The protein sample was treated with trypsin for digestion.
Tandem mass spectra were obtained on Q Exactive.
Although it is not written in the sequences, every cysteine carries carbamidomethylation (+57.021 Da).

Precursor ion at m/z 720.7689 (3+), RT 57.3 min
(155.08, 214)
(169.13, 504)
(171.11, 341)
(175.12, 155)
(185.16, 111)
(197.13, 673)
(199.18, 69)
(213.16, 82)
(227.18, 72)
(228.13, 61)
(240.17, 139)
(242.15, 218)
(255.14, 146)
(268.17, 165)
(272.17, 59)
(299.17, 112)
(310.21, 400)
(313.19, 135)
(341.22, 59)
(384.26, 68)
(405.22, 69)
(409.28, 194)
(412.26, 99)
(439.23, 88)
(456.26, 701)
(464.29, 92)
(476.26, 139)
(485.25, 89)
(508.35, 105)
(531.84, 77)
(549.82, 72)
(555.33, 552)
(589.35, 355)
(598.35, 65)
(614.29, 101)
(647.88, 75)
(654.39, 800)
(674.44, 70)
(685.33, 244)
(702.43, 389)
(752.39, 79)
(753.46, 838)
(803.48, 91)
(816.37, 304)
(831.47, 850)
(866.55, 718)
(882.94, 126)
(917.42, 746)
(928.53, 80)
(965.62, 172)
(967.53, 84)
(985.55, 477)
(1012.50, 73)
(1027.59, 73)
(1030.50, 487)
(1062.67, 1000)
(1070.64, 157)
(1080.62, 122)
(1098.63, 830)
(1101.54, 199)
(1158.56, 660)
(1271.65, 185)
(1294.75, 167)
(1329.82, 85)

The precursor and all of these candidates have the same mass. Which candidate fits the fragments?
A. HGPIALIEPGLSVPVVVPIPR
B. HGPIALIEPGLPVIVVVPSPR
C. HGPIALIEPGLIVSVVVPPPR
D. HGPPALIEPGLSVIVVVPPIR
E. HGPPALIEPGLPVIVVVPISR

B, HGPIALIEPGLPVIVVVPSPR. Number of matched b and y ions: 14 for A, 23 for B, 14 for C, 1 for D and 1 for E.

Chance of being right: 99%
Annotated peaks: 155.08 = int(GP), 169.13 = int(PV-CO), 171.11 = int(GL), 175.12 = y(1), 185.16 = int(VI-CO), 197.13 = int(PV), 199.18 = int(LI-CO), 213.16 = int(VI), 227.18 = int(LI), 255.14 = y(2)-NH3, 268.17 = int(GPI), 272.17 = y(2), 310.21 = int(LPV), 405.22 = b(4), 409.28 = int(PVIV), 439.23 = y(4)-NH3, 456.26 = y(4), 464.29 = int(PGLPV), 476.26 = b(5), 508.35 = int(PIALI), 531.84 = y(10)^2+, 549.82 = b(11)^2+, 555.33 = y(5), 589.35 = b(6), 598.35 = b(12)^2+, 647.88 = b(13)^2+, 654.39 = y(6), 674.44 = a(7), 702.43 = b(7), 753.46 = y(7), 803.48 = a(8), 831.47 = b(8), 866.55 = y(8), 928.53 = b(9), 965.62 = y(9), 985.55 = b(10), 1062.67 = y(10), 1070.64 = a(11), 1080.62 = b(11)-H2O, 1098.63 = b(11), 1294.75 = b(13), 1329.82 = y(13)